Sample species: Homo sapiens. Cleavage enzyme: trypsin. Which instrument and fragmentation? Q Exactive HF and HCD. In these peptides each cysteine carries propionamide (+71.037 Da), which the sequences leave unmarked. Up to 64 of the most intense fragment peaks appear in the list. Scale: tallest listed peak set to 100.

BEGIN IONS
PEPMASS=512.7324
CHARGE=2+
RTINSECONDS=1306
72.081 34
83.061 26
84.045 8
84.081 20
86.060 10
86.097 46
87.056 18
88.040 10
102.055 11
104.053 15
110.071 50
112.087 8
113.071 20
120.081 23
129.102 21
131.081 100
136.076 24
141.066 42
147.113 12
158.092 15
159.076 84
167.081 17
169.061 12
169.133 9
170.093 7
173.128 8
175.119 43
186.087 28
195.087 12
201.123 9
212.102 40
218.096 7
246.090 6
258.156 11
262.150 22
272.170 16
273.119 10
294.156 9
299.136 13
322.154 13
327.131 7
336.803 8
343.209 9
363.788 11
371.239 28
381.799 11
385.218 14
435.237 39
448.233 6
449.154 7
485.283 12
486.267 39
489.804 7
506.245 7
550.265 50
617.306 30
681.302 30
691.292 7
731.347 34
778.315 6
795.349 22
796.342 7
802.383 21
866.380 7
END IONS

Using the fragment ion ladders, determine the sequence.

Precursor m/z = 512.7324, charge = 2+, neutral mass = 1023.450 Da.

Here is the y series, read from the C-terminus and starting from water plus a proton (19.018):
y1 175.119: +156.101 = R
y2 322.154: +147.035 = M(+15.99)
y3 435.237: +113.083 = L/I
y4 550.265: +115.028 = D
y5 681.302: +131.037 = M
y6 795.349: +114.047 = N
y7 866.380: +71.031 = A
Last y ion to MH+: 158.08 = possibly A + S, or G + T (order not shown)

What the steps support is [158.08]ANMDLM[Oxidation]R; they leave the rest open. L stands for leucine or isoleucine, which have the same mass.

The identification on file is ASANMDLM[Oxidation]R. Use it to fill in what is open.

Gap 158.08 -> AS (158.069)
Whole peptide: calculated 1023.448 Da, measured 1023.450.

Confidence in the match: 0.99
Annotation: 86.097 is imm(L/I) | 87.056 is imm(N) | 88.040 is imm(D) | 104.053 is imm(M) | 112.087 is imm(R-NH3) | 131.081 is a_2+ | 141.066 is b_2-H2O+ | 158.092 is y_1-NH3+ | 159.076 is b_2+ | 175.119 is y_1+ | 186.087 is int AN | 212.102 is b_3-H2O+ | 218.096 is int NM-CO | 246.090 is int NM | 258.156 is y_2-CH4SO+ | 273.119 is int SAN | 322.154 is y_2+ | 327.131 is b_4-NH3+ | 371.239 is y_3-CH4SO+ | 435.237 is y_3+ | 486.267 is y_4-CH4SO+ | 550.265 is y_4+ | 617.306 is y_5-CH4SO+ | 681.302 is y_5+ | 731.347 is y_6-CH4SO+ | 778.315 is y_6-NH3+ | 795.349 is y_6+ | 802.383 is y_7-CH4SO+ | 866.380 is y_7+